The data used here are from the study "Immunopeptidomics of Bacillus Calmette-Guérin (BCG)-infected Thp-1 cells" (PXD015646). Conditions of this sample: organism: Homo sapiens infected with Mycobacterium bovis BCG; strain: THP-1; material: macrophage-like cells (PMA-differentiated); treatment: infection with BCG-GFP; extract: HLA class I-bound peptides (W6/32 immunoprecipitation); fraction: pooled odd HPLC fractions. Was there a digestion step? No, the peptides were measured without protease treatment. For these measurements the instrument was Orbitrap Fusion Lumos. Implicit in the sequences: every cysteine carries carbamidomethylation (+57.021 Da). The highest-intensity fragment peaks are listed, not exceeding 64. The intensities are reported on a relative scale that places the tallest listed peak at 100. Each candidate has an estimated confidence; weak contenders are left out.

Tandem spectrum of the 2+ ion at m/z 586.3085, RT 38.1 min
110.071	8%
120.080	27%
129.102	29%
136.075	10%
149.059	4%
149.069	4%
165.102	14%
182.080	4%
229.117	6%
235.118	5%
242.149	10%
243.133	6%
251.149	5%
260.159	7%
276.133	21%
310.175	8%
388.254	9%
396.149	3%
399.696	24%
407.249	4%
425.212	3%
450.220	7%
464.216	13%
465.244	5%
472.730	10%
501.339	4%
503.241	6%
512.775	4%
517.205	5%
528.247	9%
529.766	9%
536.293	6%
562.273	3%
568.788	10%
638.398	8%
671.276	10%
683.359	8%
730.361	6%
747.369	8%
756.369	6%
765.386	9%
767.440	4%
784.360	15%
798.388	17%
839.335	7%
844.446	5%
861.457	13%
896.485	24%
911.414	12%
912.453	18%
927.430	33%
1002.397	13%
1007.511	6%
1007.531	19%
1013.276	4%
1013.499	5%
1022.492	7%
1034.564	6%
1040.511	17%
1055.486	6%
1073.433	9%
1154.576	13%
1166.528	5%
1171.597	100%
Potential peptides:
* FQEEHLKQL, near certain
PTMs: none
Protein: Insulin-degrading enzyme (IDE, P14735)
Residues: 293-301
Order not shown by the fragments: none
Annotation:
110.071	8% [imm(H)]
120.080	27% [imm(F)]
129.102	29% [unknown]
136.075	10% [unknown]
149.059	4% [unknown]
149.069	4% [unknown]
165.102	14% [unknown]
182.080	4% [unknown]
229.117	6% [unknown]
235.118	5% [unknown]
242.149	10% [y2-H2O]
243.133	6% [y2-NH3]
251.149	5% [unknown]
260.159	7% [y2]
276.133	21% [b2]
310.175	8% [unknown]
388.254	9% [y3]
396.149	3% [EEH internal]
399.696	24% [unknown]
407.249	4% [unknown]
425.212	3% [unknown]
450.220	7% [unknown]
464.216	13% [unknown]
465.244	5% [unknown]
472.730	10% [unknown]
501.339	4% [y4]
503.241	6% [unknown]
512.775	4% [y8++]
517.205	5% [unknown]
528.247	9% [unknown]
529.766	9% [unknown]
536.293	6% [unknown]
562.273	3% [unknown]
568.788	10% [unknown]
638.398	8% [y5]
671.276	10% [b5]
683.359	8% [unknown]
730.361	6% [unknown]
747.369	8% [unknown]
756.369	6% [a6]
765.386	9% [unknown]
767.440	4% [y6]
784.360	15% [b6]
798.388	17% [unknown]
839.335	7% [unknown]
844.446	5% [unknown]
861.457	13% [unknown]
896.485	24% [y7]
911.414	12% [unknown]
912.453	18% [b7]
927.430	33% [unknown]
1002.397	13% [unknown]
1007.511	6% [y8-NH3]
1007.531	19% [unknown]
1013.276	4% [unknown]
1013.499	5% [unknown]
1022.492	7% [b8-H2O]
1034.564	6% [unknown]
1040.511	17% [b8]
1055.486	6% [unknown]
1073.433	9% [unknown]
1154.576	13% [unknown]
1166.528	5% [unknown]
1171.597	100% [unknown]